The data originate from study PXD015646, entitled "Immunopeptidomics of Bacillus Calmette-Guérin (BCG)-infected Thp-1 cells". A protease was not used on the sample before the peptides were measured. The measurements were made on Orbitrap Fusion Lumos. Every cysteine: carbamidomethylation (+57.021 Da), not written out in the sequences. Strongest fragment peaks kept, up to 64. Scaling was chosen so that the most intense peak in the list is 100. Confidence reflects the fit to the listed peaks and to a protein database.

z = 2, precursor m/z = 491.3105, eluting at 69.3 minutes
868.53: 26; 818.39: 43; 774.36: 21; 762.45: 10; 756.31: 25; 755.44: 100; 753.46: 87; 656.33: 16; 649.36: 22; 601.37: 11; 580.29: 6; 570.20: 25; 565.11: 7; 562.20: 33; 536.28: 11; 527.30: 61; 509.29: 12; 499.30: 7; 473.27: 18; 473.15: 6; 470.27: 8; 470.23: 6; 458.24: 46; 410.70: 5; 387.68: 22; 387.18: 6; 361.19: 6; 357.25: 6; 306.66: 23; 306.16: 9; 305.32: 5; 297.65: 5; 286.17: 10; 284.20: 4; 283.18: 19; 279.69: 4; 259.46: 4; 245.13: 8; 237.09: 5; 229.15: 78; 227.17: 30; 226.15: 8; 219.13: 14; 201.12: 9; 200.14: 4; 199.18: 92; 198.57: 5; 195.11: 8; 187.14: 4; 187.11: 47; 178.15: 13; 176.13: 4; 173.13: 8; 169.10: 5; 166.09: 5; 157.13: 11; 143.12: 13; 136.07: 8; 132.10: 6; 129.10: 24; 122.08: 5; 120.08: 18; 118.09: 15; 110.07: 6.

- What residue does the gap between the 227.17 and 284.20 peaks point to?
  The gap equals 57.03 and corresponds to glycine (G), which has a residue mass of 57.02.

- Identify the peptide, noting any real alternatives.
  LLGPKPFPL
Conf.: almost certain, 99%
Other contenders: nothing close

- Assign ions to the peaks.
  y1 at 132.10 | y2 at 229.15 | y4 at 473.27 | y5 at 601.37 | y7 at 755.44 | y8 at 868.53 | b2 at 227.17 | b3 at 284.20 | b7 at 753.46 | a2 at 199.18 | GPK internal at 283.18 | PKPF internal at 470.27 | immonium F at 120.08